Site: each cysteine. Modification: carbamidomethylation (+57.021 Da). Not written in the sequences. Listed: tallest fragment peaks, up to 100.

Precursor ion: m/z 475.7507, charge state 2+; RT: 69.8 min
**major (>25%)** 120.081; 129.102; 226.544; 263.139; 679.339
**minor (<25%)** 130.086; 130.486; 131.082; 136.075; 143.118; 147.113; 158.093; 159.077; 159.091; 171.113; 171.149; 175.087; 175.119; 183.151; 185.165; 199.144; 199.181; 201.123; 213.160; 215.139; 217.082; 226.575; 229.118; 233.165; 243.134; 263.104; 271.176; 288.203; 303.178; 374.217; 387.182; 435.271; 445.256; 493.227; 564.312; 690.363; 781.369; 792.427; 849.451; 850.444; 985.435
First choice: TGLDEFLR
Estimated confidence: near certain, 99%
Calculated mass: 949.4869 Da
Share of listed intensity explained: 37%
Backbone bonds with an ion: 7 of 7
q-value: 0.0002
Taxon: Fervidobacterium pennivorans
Order not shown by the fragments: none
Peak annotations:
immonium F	120.081
a_2	131.082
y_1-NH3	158.093
b_2	159.077
y_1	175.119
y_2-NH3	271.176
y_2	288.203
b_4	387.182
y_3	435.271
y_4	564.312
y_5	679.339
y_6	792.427
y_7	849.451

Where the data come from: This sample is of Fervidobacterium pennivorans DSM 9078 origin. Sample details: strain: DSM 9078; genome: CP003260. Enzymatic digestion was performed using trypsin. The peptides were measured on Orbitrap Exploris 480.